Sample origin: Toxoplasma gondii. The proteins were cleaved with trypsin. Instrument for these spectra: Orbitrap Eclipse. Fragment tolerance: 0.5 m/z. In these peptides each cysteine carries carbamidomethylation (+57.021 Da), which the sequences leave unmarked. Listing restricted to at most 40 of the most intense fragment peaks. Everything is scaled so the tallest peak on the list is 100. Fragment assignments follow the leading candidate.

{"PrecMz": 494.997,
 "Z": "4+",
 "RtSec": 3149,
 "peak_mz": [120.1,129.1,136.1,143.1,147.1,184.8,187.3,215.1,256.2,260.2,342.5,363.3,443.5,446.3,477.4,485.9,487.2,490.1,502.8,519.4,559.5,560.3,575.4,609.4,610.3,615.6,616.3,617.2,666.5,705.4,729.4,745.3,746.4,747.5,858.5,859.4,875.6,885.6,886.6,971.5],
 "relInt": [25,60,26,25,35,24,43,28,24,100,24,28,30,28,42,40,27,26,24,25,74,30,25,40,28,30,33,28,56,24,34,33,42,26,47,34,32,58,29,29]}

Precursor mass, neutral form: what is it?
Subtract 1.00728 from the m/z and multiply the result by 4: 1975.959 Da.

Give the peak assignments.
a1 = 120.1, y1-H2O = 129.1, immonium Y = 136.1, y1 = 147.1, y2 = 260.2, b3 = 363.3, y4 = 446.3, b9²⁺ = 487.2, y8²⁺ = 502.8, y9²⁺ = 559.5, y5 = 609.4, b11²⁺ or y10²⁺ = 616.3, y11²⁺ = 666.5, y6 = 746.4, y7-NH3 = 858.5, y7 = 875.6

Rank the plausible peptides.
- M[+15.9949]KSPDATLLEEHYADLK | 0.99

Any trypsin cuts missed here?
Yes, 1; the enzyme did not cut after K2.

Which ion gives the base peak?
That peak, m/z 260.2, is y2: the last 2 residues (LK), charge 1+.

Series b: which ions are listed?
b3 and b9.

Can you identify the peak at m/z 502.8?
The ion at m/z 502.8 is y8²⁺, corresponding to the last 8 residues (EEHYADLK), charge 2+.